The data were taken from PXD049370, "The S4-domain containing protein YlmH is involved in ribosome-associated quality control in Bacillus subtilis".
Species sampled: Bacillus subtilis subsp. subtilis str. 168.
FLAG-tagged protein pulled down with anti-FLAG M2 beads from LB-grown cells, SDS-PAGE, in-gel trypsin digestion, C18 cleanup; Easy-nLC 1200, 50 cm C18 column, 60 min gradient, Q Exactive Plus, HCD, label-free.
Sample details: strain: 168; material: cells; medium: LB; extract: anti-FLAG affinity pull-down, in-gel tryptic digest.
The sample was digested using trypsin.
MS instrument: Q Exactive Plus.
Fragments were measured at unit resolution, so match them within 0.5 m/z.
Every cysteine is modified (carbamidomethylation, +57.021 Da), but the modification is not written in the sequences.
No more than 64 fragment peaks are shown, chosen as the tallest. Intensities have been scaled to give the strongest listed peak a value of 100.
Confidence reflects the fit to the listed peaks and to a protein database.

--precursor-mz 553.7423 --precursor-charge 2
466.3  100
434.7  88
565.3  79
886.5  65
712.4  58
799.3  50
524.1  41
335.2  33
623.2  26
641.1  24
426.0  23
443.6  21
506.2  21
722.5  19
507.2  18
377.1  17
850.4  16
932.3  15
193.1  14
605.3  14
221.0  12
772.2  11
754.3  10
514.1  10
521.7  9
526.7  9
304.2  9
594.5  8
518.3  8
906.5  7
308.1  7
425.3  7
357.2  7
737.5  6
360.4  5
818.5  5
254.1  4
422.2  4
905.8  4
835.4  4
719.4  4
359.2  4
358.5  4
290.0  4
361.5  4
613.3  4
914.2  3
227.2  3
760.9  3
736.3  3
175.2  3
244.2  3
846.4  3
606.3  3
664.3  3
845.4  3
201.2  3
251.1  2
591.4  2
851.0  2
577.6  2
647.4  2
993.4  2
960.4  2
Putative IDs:
* GYSSFVMCR | 0.99
Elemental formula: C47H71N13O14S2; Monoisotopic mass: 1105.4685 Da; Error: +1.4 ppm; Explained intensity: 66%; Bond coverage: 7 of 8; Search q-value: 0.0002; Protein match: Replication restart protein PriA (priA, P94461); Residues: 503-511; Species: Bacillus subtilis
Peaks accounted for: 466.3 is y3, 434.7 is y7-18(2+), 565.3 is y4, 886.5 is y7, 712.4 is y5, 799.3 is y6, 335.2 is y2, 623.2 is b6-18, 641.1 is b6, 443.6 is y7(2+), 377.1 is b4-18, 932.3 is b8, 193.1 is a2, 221.0 is b2, 772.2 is b7, 754.3 is b7-18, 308.1 is b3, 290.0 is b3-18, 175.2 is y1